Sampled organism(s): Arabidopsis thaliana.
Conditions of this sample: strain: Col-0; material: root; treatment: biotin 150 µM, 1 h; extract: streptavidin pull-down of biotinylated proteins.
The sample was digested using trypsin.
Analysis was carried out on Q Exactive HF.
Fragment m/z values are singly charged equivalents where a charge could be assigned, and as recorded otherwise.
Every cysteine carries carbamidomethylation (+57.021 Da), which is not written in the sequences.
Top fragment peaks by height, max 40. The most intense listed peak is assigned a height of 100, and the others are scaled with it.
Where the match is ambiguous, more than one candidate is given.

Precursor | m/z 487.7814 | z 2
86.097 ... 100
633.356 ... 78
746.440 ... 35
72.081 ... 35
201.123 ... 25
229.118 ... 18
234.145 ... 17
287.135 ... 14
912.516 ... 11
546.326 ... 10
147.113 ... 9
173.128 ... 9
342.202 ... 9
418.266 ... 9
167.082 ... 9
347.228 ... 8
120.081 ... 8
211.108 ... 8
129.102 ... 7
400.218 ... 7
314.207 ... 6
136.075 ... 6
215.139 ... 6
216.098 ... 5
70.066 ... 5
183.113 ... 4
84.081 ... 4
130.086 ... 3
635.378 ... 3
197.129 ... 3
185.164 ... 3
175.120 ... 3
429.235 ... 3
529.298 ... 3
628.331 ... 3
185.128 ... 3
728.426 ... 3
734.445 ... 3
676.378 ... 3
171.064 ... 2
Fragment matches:
ion	m/z
immonium V	72.081
immonium K-NH3	84.081
immonium L/I	86.097
y1-H2O	129.102
y1-NH3	130.086
y1	147.113
internal-AL	185.128
a2	201.123
b2-H2O	211.108
internal-SQ	216.098
b2	229.118
y2	234.145
internal-SQA	287.135
a3	314.207
b3	342.202
y3	347.228
internal-ISQA	400.218
y4	418.266
b4	429.235
y5-NH3	529.298
y5	546.326
b6	628.331
y6	633.356
y7-H2O	728.426
y7	746.440
Possible sequences: {"(fo)-TVISQALSK": "60%", "T(fo)VISQALSK": "25%", "another sequence or form": "15%"}
The fragments leave the site open.
Neutral mass: 973.548 Da